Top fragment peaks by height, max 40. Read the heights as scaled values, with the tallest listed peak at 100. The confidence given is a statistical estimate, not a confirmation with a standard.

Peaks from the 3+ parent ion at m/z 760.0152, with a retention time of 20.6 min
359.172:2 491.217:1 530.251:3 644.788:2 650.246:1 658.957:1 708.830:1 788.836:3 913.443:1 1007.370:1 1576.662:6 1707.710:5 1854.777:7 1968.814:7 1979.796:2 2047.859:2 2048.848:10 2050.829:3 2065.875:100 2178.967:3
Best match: VIPNFMC[Carbamidomethyl]QGGDFQNHNGTGGK
Certainty: 0.90
Mods: carbamidomethylation on C7; Chemical formula: C96H144N30O31S2; Precursor neutral mass: 2277.024 Da; Residues the ladder does not order: G9-D11, F12-K21
Labelled peaks: 359.172 internal PNF | 530.251 y10(2+) | 644.788 y13(2+) | 650.246 internal PNFMC[Carbamidomethyl] | 708.830 y14(2+) | 788.836 y15(2+) | 1576.662 y15 | 1707.710 y16 | 1854.777 y17 | 1968.814 y18 | 2047.859 y19-H2O | 2048.848 y19-NH3 | 2065.875 y19 | 2178.967 y20

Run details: Digestion protease: trypsin. Measured on timsTOF Pro.